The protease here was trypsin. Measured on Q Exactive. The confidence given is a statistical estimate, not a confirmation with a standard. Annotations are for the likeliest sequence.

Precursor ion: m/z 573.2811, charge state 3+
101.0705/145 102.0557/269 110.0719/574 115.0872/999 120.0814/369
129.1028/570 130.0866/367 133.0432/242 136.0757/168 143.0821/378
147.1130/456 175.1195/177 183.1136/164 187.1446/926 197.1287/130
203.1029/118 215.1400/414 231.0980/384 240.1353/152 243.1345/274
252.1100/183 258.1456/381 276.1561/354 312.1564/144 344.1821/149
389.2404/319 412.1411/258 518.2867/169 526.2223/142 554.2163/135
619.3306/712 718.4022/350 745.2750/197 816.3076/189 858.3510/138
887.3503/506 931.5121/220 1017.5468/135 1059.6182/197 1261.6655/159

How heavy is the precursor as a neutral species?
(m/z − 1.00728) × 3 = 1716.821 Da.

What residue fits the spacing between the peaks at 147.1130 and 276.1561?
It works out to 129.0431, which fits glutamate (E) (residue mass 129.0426).

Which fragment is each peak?
102.0557 is Imm-E | 110.0719 is Imm-H | 115.0872 is a2 | 120.0814 is Imm-F | 129.1028 is y1-H2O | 130.0866 is y1-NH3 | 133.0432 is Imm-C(cam) | 143.0821 is b2 | 147.1130 is y1 | 203.1029 is int. TE-CO | 215.1400 is int. EI-CO | 231.0980 is int. TE | 243.1345 is int. EI | 252.1100 is int. NH | 258.1456 is y2-H2O | 276.1561 is y2 | 344.1821 is int. TEL | 389.2404 is y3 | 412.1411 is int. C(+57.02)NH | 518.2867 is y4 | 526.2223 is a5 | 554.2163 is b5 | 619.3306 is y5 | 718.4022 is y6 | 887.3503 is b8 | 1017.5468 is y9

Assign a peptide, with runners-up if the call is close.
1) AAC(+57.02)NHFGEIVTELEK | 0.99

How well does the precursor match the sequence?
A theoretical m/z of 573.2786 puts the error at +4.3 ppm.

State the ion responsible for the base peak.
That's a2 at m/z 115.0872, in other words the first 2 residues (AA), charge 1+, minus CO.